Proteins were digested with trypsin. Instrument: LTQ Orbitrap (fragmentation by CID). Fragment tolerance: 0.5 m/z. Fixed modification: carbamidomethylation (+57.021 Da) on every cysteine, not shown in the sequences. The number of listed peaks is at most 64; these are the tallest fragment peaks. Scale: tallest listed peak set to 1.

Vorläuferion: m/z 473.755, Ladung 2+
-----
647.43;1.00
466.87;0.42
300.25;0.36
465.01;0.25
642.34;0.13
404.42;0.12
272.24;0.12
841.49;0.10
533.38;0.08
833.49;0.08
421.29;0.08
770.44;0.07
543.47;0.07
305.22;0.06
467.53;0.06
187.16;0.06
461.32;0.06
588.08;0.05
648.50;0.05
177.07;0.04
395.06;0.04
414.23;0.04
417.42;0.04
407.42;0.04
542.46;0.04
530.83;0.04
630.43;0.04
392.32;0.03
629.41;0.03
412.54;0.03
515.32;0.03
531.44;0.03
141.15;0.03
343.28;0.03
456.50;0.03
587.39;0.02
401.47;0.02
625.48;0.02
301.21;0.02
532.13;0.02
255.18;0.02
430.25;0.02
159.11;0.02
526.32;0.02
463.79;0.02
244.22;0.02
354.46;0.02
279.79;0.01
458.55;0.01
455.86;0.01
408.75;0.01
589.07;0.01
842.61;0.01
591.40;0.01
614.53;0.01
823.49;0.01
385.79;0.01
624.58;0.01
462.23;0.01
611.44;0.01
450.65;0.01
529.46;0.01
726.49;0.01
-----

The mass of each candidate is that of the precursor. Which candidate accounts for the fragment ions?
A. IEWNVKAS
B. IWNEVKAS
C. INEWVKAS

B, sequence IWNEVKAS. Matched b and y ions per candidate: 11 for A, 15 for B and 11 for C.

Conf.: near certain, 99%
What each peak is: 647.43 -> y6; 300.25 -> b2; 465.01 -> precursor-H2O++; 642.34 -> b5; 404.42 -> y4; 272.24 -> a2; 841.49 -> b7; 533.38 -> y5; 833.49 -> y7; 770.44 -> b6; 305.22 -> y3; 648.50 -> y6 M+1; 177.07 -> y2; 414.23 -> b3; 417.42 -> y7++; 630.43 -> y6-NH3; 629.41 -> y6-H2O; 842.61 -> b7 M+1